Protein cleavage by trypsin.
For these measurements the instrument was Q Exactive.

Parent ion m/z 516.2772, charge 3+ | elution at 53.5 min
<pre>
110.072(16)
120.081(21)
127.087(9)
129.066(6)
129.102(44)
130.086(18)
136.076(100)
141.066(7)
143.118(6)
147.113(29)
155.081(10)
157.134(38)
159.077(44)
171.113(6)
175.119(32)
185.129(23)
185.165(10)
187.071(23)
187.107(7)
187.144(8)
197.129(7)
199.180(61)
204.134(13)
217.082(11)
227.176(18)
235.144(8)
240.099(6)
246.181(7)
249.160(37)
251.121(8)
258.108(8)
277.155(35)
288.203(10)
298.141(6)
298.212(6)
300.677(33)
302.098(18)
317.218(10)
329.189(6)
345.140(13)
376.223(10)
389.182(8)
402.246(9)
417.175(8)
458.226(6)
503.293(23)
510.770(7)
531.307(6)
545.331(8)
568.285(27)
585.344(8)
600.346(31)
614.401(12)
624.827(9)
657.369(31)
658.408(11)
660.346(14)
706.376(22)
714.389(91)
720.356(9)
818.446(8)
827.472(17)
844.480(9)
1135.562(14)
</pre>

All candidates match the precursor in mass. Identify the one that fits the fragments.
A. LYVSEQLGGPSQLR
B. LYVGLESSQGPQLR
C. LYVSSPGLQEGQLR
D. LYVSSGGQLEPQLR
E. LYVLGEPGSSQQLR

Pick A, LYVSEQLGGPSQLR.

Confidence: near certain
What each peak is: 136.076 Imm-Y, 714.389 y7, 249.160 a2, 277.155 b2, 300.677 y5++, 175.119 y1, 600.346 y5, 657.369 y6, 503.293 y4, 827.472 y8, 345.140 SEQ internal, 288.203 y2, 376.223 b3, 720.356 b6, 329.189 y6++, 458.226 SEQL internal